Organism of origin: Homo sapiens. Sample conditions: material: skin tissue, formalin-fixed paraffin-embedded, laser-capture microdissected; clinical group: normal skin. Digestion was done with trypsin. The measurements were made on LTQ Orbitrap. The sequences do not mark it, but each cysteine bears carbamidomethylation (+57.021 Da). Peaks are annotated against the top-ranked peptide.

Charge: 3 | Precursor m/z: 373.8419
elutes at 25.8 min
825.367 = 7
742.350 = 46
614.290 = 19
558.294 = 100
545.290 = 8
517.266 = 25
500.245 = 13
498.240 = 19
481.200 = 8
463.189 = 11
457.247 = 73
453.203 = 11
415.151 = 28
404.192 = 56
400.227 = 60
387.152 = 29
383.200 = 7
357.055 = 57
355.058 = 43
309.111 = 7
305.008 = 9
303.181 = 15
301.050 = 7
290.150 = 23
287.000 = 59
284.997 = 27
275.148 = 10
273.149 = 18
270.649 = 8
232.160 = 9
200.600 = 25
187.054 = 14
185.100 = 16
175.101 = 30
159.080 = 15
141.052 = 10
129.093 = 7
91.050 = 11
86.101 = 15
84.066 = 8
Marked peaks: y2 (290.150) | y3 (404.192) | y4 (517.266) | y4-NH3 (500.245) | y5-NH3 (614.290) | y6-NH3 (742.350)
Proposed sequence: QTMQNLNDR
Posterior probability: 90%
Other possibilities: none in contention
Molecular formula: C43H74N16O17S | Monoisotopic mass: 1118.5139 Da | Mass error: -8.9 ppm | Backbone bonds with an ion: 3 of 8 | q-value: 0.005 | Observed mass: 1118.504 Da | Order taken from the database: Q1-N5, D8-R9